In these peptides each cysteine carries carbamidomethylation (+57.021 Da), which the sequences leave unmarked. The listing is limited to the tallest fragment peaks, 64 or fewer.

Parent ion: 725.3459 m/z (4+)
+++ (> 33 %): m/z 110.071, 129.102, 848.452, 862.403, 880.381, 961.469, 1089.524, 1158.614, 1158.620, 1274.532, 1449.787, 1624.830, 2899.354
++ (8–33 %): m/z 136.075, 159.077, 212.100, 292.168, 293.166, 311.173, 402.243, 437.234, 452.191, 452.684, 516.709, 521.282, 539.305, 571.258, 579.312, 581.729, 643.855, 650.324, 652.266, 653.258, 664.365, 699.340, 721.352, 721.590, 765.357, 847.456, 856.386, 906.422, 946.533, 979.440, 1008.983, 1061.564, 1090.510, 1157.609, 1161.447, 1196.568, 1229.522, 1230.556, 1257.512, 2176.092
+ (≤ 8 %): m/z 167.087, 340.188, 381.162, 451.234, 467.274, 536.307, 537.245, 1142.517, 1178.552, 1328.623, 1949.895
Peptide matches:
- HGNVEDHNEELPPLEVQVYCHNIR	99%
Mods: only the fixed ones
Molecular formula: C124H188N38O41S
Error: +1.0 ppm
Share of listed intensity explained: 35%
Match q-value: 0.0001
Neutral mass: 2897.354 Da
Ions assigned:
110.07 → immonium H
136.08 → immonium Y
340.19 → ELP internal
402.24 → y(3)+
452.19 → b(8)++
516.71 → b(9)++
536.31 → PPLEV internal
537.25 → b(5)+
539.31 → y(4)+
650.32 → y(10)-H2O++
652.27 → b(6)+
664.37 → PPLEVQ internal
699.34 → y(5)+
862.40 → y(6)+
961.47 → y(7)+
1089.52 → y(8)+
1161.45 → b(10)+
1257.51 → b(11)-NH3+
1274.53 → b(11)+
1624.83 → y(13)+
Likely interfering peptide: ASSDDLEKVSYVDDEAQFR/3 at m/z 725.33, with b(2)+ 159.08, y(4)+ 521.28, y(6)+ 765.36, y(7)+ 880.38, y(9)+ 1142.52

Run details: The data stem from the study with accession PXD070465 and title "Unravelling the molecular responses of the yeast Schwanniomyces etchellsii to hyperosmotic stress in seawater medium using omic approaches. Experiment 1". Cleavage enzyme: trypsin. Instrument: TripleTOF 6600+.